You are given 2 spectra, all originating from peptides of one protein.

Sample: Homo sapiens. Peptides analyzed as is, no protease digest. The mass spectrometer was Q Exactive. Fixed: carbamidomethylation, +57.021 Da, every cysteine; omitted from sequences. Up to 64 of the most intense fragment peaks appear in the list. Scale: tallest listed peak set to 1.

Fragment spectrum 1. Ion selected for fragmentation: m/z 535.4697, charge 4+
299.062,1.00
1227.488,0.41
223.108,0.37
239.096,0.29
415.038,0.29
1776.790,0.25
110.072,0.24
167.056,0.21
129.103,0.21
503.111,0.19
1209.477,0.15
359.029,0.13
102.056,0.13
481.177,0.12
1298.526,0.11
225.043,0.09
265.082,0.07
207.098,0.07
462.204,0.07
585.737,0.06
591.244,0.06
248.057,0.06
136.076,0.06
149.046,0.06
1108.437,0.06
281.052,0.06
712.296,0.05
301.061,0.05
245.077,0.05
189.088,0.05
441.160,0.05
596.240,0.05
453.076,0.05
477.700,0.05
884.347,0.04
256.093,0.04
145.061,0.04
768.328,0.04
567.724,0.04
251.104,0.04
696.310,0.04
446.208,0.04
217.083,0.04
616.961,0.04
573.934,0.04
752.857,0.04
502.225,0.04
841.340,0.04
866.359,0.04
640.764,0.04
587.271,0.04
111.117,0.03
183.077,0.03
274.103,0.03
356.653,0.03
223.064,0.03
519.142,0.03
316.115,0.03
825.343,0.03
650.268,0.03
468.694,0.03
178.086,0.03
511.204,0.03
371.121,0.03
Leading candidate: SYKM(+15.99)ADEAGSEADHEGTHST
Estimated confidence: very high
Labelled peaks:
  102.056 y1-H2O
  110.072 immonium H
  136.076 immonium Y
  189.088 y2-H2O
  207.098 y2
  223.108 y4^2+
  251.104 b2
  256.093 internal-GSE-H2O
  274.103 internal-GSE
  316.115 internal-ADE
  356.653 b6^2+
  462.204 internal-KM(+15.99)AD
  468.694 y9-H2O^2+
  477.700 y9^2+
  502.225 y5
  585.737 y11^2+
  640.764 y13-H2O^2+
  712.296 b6
  768.328 y7
  841.340 b7
  1209.477 y12-H2O
  1227.488 y12
  1298.526 y13

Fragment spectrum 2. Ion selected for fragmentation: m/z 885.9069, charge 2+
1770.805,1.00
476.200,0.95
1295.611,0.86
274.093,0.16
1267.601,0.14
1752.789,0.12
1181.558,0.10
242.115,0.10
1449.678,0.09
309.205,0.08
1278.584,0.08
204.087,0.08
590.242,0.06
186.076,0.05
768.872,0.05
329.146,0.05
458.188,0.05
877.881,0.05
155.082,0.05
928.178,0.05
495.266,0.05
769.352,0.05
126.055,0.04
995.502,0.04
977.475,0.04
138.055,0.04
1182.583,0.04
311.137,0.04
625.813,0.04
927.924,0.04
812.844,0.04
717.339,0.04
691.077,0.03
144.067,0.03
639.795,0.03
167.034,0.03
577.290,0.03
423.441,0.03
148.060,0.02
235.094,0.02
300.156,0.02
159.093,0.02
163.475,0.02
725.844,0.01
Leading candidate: PGSPRPGSTGTWNPGSSE
Estimated confidence: very high
Labelled peaks:
  148.060 y1
  155.082 b2
  159.093 immonium W
  235.094 y2
  242.115 b3
  329.146 internal-PGSS
  458.188 y5-H2O
  476.200 y5
  495.266 b5
  590.242 y6
  639.795 b13-NH3^2+
  768.872 b16^2+
  977.475 b11-H2O
  995.502 b11
  1181.558 b12
  1278.584 b13-NH3
  1295.611 b13
  1449.678 b15
  1770.805 precursor

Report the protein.
Fibrinogen alpha chain (FGA, P02671).

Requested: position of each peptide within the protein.
PGSPRPGSTGTWNPGSSE (349-366), SYKMADEAGSEADHEGTHST (600-619).

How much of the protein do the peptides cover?
The peptides include 38 of the 866 residues of the protein (4%).